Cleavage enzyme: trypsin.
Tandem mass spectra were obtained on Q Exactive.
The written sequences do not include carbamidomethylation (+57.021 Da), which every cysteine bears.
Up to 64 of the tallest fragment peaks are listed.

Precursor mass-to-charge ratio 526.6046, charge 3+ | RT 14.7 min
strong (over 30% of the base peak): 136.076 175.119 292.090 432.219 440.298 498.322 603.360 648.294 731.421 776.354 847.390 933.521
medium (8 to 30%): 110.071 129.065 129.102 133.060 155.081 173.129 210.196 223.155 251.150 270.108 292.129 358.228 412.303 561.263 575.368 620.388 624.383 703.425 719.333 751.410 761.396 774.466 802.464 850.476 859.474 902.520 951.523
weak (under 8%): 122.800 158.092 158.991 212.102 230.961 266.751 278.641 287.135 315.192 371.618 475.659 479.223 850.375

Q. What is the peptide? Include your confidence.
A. RLAVYQAGASEGAER
Chance of being right: 99%
Alternatives: none close

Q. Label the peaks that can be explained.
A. 136.076 is imm(Y), 440.298 is b4, 603.360 is b5, 776.354 is y8, 847.390 is y9, 175.119 is y1, 648.294 is y6, 731.421 is b6, 432.219 is y4, 412.303 is a4, 129.065 is internal-AG, 575.368 is a5, 719.333 is y7, 561.263 is y5, 292.129 is internal-YQ, 774.466 is a7, 703.425 is a6, 859.474 is b8, 802.464 is b7, 158.092 is y1-17, 479.223 is y10-18^2+, 287.135 is y2-17

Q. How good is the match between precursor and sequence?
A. The expected m/z is 526.6059, making the error -2.4 ppm.